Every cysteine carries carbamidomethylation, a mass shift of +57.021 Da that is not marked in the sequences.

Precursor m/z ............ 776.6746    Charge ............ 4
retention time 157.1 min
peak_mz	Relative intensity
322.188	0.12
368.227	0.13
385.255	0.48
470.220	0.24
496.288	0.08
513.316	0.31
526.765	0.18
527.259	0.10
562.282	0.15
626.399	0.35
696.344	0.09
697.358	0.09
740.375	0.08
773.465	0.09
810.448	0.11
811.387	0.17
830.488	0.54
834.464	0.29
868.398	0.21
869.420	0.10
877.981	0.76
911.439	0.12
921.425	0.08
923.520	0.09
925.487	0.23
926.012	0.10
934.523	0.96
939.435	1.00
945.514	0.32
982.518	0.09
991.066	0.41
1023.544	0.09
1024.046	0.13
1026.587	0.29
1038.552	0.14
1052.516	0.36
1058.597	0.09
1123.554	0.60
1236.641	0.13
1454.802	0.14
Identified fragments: 322.188 b3, 368.227 y3-NH3, 385.255 y3, 470.220 b9(2+), 496.288 y4-NH3, 513.316 y4, 526.765 b10(2+), 562.282 b11(2+), 626.399 y5, 696.344 b6, 773.465 y6, 830.488 y7, 834.464 y15(2+), 868.398 b8, 877.981 y16(2+), 911.439 a9, 921.425 b9-H2O, 926.012 y17-NH3(2+), 934.523 y17(2+), 939.435 b9, 945.514 y8, 991.066 y18(2+), 1023.544 b20(2+), 1024.046 b20(2+) M+1, 1026.587 y19(2+), 1052.516 b10, 1058.597 y9, 1123.554 b11, 1236.641 b12, 1454.802 y13
Plausible peptides:
1) ALHTCLDGALAIISGRPVAELDGFLQPLR (prob. 99%)
PTMs: only the fixed ones; Elemental formula: C138H227N39O40S; Calculated mass: 3102.6648 Da; Mass error: +1.4 ppm; Bonds covered: 17 of 28; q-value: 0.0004; Organism: Cupriavidus metallidurans

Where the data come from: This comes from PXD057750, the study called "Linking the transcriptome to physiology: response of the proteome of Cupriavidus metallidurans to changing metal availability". The sample was sourced from Cupriavidus metallidurans CH34. Proteins were cut into peptides with trypsin. The instrument was Orbitrap Exploris 480, and the fragmentation method was HCD.